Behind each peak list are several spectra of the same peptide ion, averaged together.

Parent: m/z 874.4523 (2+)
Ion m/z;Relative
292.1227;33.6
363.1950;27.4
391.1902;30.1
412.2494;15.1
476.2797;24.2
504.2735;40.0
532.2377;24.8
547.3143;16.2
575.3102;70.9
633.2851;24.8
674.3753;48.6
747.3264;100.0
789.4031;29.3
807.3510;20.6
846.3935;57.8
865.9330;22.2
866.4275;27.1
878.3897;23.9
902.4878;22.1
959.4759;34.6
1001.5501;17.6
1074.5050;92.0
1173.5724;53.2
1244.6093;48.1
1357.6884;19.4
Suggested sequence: YGAVLAVDLVNTGGGEGR - 99%
Modifications: none; Chemical formula: C75H122N22O26; Share of listed intensity explained: 94%; Backbone bonds with an ion: 10 of 17
Fragment ions:
747.3264 → y8
1074.5050 → y11
575.3102 → b6
846.3935 → y9
1173.5724 → y12
674.3753 → b7
1244.6093 → y13
504.2735 → b5
959.4759 → y10
292.1227 → b3
391.1902 → b4
789.4031 → b8
363.1950 → a4
866.4275 → precursor-NH3++ 13C
532.2377 → y6
633.2851 → y7
476.2797 → a5
865.9330 → precursor-NH3++
902.4878 → b9
1357.6884 → y14
1001.5501 → b10
547.3143 → a6

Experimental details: This sample is of Zea mays origin. For these spectra the fragmentation method was CID.